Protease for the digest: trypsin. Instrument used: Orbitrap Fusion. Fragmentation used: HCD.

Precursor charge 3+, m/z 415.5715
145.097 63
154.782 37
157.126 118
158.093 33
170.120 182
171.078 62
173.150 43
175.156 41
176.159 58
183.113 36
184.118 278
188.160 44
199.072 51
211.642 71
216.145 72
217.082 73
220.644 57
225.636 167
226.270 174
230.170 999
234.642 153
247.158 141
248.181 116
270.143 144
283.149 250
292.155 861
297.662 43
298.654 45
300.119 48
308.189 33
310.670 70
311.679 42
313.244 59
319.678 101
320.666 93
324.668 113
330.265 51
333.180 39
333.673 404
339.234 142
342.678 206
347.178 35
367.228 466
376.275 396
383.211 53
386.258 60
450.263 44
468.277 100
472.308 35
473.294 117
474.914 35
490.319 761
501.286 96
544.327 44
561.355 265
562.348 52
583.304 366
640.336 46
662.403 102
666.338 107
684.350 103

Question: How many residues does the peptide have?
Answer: 7 residues.

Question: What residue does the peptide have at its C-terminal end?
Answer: Lysine [K].

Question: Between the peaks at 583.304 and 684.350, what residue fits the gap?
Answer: Delta = 101.046; match: threonine (T) (residue mass 101.048).

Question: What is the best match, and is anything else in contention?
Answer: [+229.1629]-HTDTANK[+229.1629] (confidence 99%)

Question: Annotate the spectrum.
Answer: y1 at 376.275, y2 at 490.319, y3 at 561.355, y4 at 662.403, b1 at 367.228, b1++ at 184.118, b2 at 468.277, b2++ at 234.642, b3 at 583.304, b3++ at 292.155, b4 at 684.350, b4++ at 342.678, y2-H2O at 472.308, y2-NH3 at 473.294, y3-NH3 at 544.327, b2-H2O at 450.263, b2-H2O++ at 225.636, b3-H2O++ at 283.149, b4-H2O at 666.338, b4-H2O++ at 333.673, a1 at 339.234, int. TD-H2O at 199.072, int. TD at 217.082, intact tag at 230.170

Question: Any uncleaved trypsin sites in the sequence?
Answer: None.

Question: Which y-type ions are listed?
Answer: y1, y2, y3 and y4.

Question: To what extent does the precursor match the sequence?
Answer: The mass error is 0.0 ppm, as the calculated m/z is 415.5715.

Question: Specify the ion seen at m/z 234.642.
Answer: m/z 234.642 corresponds to b2++, i.e. the first 2 residues (HT), charge 2+.